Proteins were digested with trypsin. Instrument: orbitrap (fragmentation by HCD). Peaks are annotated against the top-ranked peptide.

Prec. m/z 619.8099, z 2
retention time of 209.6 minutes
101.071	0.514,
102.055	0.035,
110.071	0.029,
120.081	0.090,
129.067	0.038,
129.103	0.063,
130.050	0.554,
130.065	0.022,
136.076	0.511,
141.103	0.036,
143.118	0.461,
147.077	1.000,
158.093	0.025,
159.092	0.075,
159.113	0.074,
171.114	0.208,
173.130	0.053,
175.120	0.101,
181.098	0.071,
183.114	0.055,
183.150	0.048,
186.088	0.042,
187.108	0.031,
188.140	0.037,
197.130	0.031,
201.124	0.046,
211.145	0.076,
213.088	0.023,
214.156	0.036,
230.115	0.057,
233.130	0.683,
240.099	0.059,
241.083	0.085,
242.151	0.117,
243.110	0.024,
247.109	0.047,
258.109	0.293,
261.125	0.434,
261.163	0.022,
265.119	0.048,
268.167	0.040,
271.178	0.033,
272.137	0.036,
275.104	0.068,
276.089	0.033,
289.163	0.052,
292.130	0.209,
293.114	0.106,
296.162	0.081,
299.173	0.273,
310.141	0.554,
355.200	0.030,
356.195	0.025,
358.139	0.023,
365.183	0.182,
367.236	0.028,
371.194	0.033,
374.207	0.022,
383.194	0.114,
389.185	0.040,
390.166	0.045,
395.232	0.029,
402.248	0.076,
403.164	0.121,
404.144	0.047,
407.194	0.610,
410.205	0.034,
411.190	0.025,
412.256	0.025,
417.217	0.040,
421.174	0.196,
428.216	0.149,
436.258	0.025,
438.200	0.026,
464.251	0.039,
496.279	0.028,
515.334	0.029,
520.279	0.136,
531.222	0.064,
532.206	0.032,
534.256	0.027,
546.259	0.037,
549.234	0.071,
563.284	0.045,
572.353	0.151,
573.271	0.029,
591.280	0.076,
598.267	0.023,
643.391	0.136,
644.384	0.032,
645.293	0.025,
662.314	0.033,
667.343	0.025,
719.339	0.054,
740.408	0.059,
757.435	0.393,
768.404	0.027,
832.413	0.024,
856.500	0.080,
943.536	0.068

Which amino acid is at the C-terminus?
Q (glutamine).

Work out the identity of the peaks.
147.077 [y1 +Q], 310.141 [y2 +Y], 407.194 [y3 +P], 520.279 [y4 +L], 171.114 [b2 +GL], 299.173 [b3 +Q], 428.216 [b4 +E], 591.280 [b5 +Y], 719.339 [b6 +Q], 129.067 [y1-H2O], 130.050 [y1-NH3], 292.130 [y2-H2O], 293.114 [y2-NH3], 389.185 [y3-H2O], 390.166 [y3-NH3], 410.205 [b4-H2O], 411.190 [b4-NH3], 573.271 [b5-H2O], 143.118 [a2], 271.178 [a3], 563.284 [a5], 183.150 [int(LP-CO)], 211.145 [int(LP)], 214.156 [int(LQ-CO)], 230.115 [int(QE-CO)], 233.130 [int(PY-CO)], 240.099 [int(QE-H2O)], 242.151 [int(LQ)], 258.109 [int(QE)], 261.125 [int(PY)], 371.194 [int(LQE)], 374.207 [int(LPY)], 403.164 [int(QEY-H2O)], 421.174 [int(QEY)], 534.256 [int(LQEY)], 549.234 [int(QEYQ)], 101.071 [imm. Q], 102.055 [imm. E], 136.076 [imm. Y]

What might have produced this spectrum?
GLQEYQLPYQ
Probability correct: 99%

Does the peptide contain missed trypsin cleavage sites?
There are none.

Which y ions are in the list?
y1, y2, y3 and y4.

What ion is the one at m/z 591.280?
The signal at m/z 591.280 corresponds to b5, namely the first 5 residues (GLQEY), charge 1+.